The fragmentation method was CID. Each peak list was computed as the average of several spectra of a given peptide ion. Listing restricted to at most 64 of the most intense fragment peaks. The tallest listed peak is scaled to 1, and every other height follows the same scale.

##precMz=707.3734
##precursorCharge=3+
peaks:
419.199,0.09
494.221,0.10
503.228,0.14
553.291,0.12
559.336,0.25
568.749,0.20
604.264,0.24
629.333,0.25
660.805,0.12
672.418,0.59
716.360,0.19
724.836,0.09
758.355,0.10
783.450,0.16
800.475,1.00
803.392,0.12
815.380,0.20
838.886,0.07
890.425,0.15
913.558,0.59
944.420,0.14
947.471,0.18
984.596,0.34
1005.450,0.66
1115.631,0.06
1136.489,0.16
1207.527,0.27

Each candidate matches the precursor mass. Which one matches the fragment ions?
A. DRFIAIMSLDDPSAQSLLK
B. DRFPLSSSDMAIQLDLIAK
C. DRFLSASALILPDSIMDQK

The answer is DRFPLSSSDMAIQLDLIAK, option B. For the b and y ions, the match counts are 1 for A, 20 for B and 1 for C.

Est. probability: 99%
Peak identities:
800.475: y7
1005.450: b9
672.418: y6
913.558: y8
984.596: y9
1207.527: b11
559.336: y5
629.333: b5
604.264: b11++
568.749: b10++
716.360: b6
1136.489: b10
783.450: y7-NH3
890.425: b8
503.228: b9++
803.392: b7
660.805: b12++
494.221: b9-H2O++
419.199: b3
724.836: b13++
838.886: b15++
1115.631: y10